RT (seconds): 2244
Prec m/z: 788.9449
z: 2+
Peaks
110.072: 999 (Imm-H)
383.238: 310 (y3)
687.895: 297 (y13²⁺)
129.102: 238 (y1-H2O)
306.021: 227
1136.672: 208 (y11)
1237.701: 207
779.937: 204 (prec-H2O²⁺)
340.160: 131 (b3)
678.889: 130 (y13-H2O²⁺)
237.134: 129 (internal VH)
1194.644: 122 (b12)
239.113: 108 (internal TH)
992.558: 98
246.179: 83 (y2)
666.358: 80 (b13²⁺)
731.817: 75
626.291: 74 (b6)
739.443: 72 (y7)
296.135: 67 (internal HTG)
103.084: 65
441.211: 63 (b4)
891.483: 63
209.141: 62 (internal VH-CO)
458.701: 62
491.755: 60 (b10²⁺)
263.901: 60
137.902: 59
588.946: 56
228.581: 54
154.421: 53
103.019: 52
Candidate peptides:
  TTHTGQVLGSLVHVK (very high, 99%)
Modifications: none
Elemental formula: C69H117N21O21
Monoisotopic mass: 1575.8733 Da
Precursor error: +1.2 ppm
Intensity explained: 75%
Protein match: Cocaine esterase (CES2, O00748)
Taxon: Homo sapiens
Measured neutral mass: 1575.875 Da
Order not shown by the fragments: G5-Q6, V7-L8, G9-S10, L11-V12, V14-K15

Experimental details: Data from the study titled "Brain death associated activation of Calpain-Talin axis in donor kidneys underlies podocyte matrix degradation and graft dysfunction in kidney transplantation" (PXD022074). The analysed material came from Homo sapiens. Experimental condition: run type: fraction series; material: kidney cortex biopsy, pooled; fraction: gel slice 12. Digestion enzyme: trypsin. Instrument for these spectra: Q Exactive HF.